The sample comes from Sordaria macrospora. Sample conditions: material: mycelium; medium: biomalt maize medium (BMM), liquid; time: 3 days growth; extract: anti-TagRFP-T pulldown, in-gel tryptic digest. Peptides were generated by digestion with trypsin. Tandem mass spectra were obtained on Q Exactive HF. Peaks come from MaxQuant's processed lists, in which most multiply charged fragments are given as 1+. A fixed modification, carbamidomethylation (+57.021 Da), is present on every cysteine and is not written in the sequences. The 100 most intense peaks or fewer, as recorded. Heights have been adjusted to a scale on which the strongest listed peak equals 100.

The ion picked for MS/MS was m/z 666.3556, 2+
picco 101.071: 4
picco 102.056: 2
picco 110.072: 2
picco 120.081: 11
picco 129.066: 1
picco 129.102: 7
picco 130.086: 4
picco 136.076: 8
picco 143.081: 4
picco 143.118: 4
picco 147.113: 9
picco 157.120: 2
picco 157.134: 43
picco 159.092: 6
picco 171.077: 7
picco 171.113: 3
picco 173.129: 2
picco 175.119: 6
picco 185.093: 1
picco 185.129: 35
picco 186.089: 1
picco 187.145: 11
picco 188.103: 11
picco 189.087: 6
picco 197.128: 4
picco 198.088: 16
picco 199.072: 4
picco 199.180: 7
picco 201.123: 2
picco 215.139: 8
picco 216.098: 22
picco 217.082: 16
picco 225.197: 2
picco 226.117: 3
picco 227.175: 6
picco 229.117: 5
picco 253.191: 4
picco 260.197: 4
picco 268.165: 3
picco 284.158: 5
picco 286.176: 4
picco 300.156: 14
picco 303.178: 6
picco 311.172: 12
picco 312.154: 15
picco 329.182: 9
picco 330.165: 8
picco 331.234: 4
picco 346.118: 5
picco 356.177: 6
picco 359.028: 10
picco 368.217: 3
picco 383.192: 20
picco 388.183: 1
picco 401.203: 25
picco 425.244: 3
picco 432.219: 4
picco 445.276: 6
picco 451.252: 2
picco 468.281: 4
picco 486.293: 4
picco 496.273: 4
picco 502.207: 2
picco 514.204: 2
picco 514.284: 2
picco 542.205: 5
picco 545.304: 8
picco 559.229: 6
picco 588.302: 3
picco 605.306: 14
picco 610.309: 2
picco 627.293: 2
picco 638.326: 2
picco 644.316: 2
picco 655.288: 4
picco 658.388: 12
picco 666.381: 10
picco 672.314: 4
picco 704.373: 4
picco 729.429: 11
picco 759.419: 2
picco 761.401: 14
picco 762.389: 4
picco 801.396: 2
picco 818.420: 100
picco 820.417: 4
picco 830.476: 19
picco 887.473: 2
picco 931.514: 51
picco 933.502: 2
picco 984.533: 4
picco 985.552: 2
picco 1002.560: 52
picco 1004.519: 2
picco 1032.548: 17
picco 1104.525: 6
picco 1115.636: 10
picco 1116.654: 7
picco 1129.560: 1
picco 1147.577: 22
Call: ALDTLGGVCNAIK
Estimated confidence: secure
Modified residues: only the fixed ones; Molecular formula: C56H98N16O19S; Share of listed intensity explained: 52%; Backbone bonds with an ion: 11 of 12; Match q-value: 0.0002; Protein: Fatty acid synthase subunit beta (SMACR_00840, A0A8S8ZKQ6); Location: 1938-1950; Protein's organism: Sordaria macrospora; Neutral mass: 1330.697 Da; Residues whose order the peaks leave open: A1-L2
Fragment ions: 818.420 -> y8 | 157.134 -> a2 | 185.129 -> b2 | 401.203 -> b4 | 1147.577 -> y11 | 383.192 -> b4-H2O | 1032.548 -> y10 | 217.082 -> internal DT | 312.154 -> internal LDT-H2O | 300.156 -> b3 | 761.401 -> y7 | 605.306 -> y5 | 187.145 -> internal TL-CO | 329.182 -> internal TLGG | 147.113 -> y1 | 330.165 -> internal LDT | 215.139 -> internal TL | 129.102 -> y1-H2O | 189.087 -> internal DT-CO | 445.276 -> y4 | 346.118 -> internal CNA | 229.117 -> internal LD | 199.072 -> internal DT-H2O | 331.234 -> y3 | 130.086 -> y1-NH3 | 143.118 -> internal LG-CO | 260.197 -> y2 | 486.293 -> a5 | 197.128 -> internal TL-H2O | 496.273 -> b5-H2O | 704.373 -> y6 | 171.113 -> internal LG | 801.396 -> y8-NH3 | 514.284 -> b5 | 201.123 -> internal LD-CO | 1129.560 -> y11-H2O | 186.089 -> internal NA